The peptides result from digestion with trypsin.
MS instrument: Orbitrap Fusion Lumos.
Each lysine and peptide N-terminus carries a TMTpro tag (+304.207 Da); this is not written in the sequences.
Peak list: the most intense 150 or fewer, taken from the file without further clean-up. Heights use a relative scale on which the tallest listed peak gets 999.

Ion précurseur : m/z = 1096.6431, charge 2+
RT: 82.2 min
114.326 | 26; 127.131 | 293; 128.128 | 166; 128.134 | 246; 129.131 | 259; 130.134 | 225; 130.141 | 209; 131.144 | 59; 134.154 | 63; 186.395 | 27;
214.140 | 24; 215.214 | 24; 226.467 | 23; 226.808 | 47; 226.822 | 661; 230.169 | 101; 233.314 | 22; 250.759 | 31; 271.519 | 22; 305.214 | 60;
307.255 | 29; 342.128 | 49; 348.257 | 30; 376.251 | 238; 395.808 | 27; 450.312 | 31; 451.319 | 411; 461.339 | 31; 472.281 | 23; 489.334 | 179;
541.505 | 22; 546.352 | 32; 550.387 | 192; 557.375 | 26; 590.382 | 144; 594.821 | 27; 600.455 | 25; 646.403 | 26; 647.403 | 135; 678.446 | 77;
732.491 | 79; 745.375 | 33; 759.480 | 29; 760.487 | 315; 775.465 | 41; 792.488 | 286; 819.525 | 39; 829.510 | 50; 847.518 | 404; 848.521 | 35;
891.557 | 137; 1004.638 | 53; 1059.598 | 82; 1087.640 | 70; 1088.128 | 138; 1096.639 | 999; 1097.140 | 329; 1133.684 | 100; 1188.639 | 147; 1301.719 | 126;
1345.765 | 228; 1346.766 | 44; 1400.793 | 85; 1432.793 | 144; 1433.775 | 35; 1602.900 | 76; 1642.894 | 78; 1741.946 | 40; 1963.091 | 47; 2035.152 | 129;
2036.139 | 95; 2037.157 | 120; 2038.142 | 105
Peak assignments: 1096.64 = p++; 451.32 = y1+; 847.52 = b6+; 1097.14 = p++ M+1; 760.49 = b5+; 127.13 = reporter ion; 792.49 = y4+; 129.13 = reporter ion; 128.13 = reporter ion; 376.25 = b1+; 1345.77 = y9+; 130.13 = reporter ion; 130.14 = reporter ion; 550.39 = y2+; 489.33 = b2+; 128.13 = reporter ion; 1188.64 = b9+; 590.38 = b3+; 1432.79 = y10+; 1088.13 = p-NH3++; 891.56 = y5+; 647.40 = b4+; 1301.72 = b10+; 1133.68 = y7+; 1400.79 = b11+; 1059.60 = b8+; 732.49 = a5+; 1642.89 = b13+; 678.45 = y3+; 1602.90 = y12+; 1087.64 = p-H2O++; 134.15 = reporter ion; 305.21 = tag ion; 131.14 = reporter ion; 1004.64 = y6+; 829.51 = b6-H2O+; 342.13 = internal-PDE; 1346.77 = y9+ M+1; 775.47 = y4-NH3+; 1741.95 = b14+; 819.53 = a6+; 848.52 = b6+ M+1; 461.34 = a2+; 348.26 = a1+
Top hit: ALTGLSPDEIVNQVK
Est. probability: 0.99
PTMs: only the fixed ones; Molecular formula: C85[13C]14H168N20[15N]4O30; Mass error: +0.3 ppm; Share of listed intensity explained: 79%; Bond coverage: 13 of 14; Observed mass: 2191.272 Da; Order not fixed by the main ion series: P7-D8